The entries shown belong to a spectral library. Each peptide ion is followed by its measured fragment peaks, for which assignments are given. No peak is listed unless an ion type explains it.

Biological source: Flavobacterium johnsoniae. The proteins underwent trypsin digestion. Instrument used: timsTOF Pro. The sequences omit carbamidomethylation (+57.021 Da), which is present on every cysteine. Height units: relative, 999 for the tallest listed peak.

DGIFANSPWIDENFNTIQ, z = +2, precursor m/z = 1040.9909
- 286.139; 265 [b3]
- 361.206; 247 [y3]
- 420.188; 142 [internal FANS]
- 433.212; 117 [b4]
- 475.250; 119 [y4]
- 504.250; 90 [b5]
- 601.260; 96 [b6-NH3]
- 618.277; 100 [b6]
- 622.324; 143 [y5]
- 688.294; 318 [b7-NH3]
- 705.316; 698 [b7]
- 736.359; 190 [y6]
- 865.399; 296 [y7]
- 980.434; 544 [y8]
- 1031.968; 226 [parent-H2O 2+]
- 1101.540; 729 [b10]
- 1359.609; 103 [y11-NH3]
- 1376.663; 133 [y11]
- 1803.792; 999 [b16-H2O]
- 1916.872; 495 [b17-H2O]
Match confidence: confident

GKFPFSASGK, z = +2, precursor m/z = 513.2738
- 291.161; 49 [y3]
- 315.180; 87 [b3-H2O]
- 333.187; 62 [b3]
- 347.182; 39 [y7 2+]
- 362.208; 68 [y4]
- 411.708; 43 [b8 2+]
- 449.235; 50 [y5]
- 490.228; 20 [internal PFSAS]
- 504.274; 35 [parent-H2O 2+]
- 596.301; 59 [y6]
- 675.342; 57 [y7-H2O]
- 693.356; 999 [y7]
- 840.425; 385 [y8]
Match confidence: confident